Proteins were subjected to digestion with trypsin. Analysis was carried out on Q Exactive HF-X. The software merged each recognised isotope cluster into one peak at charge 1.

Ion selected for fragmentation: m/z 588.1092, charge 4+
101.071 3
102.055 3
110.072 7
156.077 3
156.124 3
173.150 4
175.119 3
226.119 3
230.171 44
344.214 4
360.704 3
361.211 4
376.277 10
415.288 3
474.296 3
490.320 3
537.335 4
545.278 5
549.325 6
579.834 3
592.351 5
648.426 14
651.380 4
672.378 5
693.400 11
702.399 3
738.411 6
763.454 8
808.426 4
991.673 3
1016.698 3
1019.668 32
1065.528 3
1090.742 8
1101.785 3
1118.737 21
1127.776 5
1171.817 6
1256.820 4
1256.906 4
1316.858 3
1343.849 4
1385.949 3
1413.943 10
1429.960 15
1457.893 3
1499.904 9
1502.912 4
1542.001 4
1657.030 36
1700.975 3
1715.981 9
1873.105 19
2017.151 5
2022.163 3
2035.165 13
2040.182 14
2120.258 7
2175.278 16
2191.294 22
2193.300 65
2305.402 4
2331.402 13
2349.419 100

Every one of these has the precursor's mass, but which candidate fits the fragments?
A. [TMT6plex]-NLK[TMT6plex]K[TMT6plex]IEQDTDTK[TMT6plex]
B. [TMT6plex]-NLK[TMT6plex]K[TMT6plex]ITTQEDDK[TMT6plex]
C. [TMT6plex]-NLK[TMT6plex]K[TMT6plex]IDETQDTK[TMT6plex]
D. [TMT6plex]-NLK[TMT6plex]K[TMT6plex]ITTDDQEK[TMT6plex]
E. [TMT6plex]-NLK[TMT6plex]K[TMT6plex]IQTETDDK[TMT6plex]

Selected: A, [TMT6plex]-NLK[TMT6plex]K[TMT6plex]IEQDTDTK[TMT6plex].

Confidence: almost certain, 99%
Assigned peaks:
376.277: y1
592.351: y3
693.400: y4
808.426: y5
1065.528: y7
344.214: b1
1171.817: b4
1413.943: b6
1542.001: b7
1657.030: b8
1873.105: b10
1385.949: a6
2349.419: precursor
101.071: Imm-Q
102.055: Imm-E
230.171: whole tag